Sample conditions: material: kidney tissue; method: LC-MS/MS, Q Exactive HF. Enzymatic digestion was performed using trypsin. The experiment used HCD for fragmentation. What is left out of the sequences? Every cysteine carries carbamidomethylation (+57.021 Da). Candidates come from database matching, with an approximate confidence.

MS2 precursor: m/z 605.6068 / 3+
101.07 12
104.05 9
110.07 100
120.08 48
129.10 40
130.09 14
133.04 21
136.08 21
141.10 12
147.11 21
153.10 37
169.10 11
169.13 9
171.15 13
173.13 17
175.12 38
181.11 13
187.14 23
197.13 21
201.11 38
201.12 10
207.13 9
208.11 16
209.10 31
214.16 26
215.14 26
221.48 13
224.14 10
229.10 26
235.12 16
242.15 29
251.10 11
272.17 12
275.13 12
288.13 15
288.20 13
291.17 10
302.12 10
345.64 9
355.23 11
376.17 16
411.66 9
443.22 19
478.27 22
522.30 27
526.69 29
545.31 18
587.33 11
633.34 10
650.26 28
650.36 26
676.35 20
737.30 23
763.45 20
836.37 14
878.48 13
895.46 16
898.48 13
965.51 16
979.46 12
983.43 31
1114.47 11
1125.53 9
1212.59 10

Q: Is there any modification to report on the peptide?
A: Negative.

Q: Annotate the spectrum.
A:
175.12 → y1
522.30 → y4
650.36 → y5
763.45 → y6
878.48 → y7
965.51 → y8
1125.53 → y9
209.10 → b2
443.22 → b4
302.12 → b5^2
345.64 → b6^2
526.69 → b9^2
633.34 → y5-NH3
181.11 → a2
101.07 → imm. Q
110.07 → imm. H
120.08 → imm. F
133.04 → imm. C(cam)

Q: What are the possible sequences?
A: HAPHCSCSDLQSLFR [0.99]

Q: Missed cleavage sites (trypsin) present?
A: Zero.

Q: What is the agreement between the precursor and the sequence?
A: m/z (calc) = 605.6069; error = -0.1 ppm.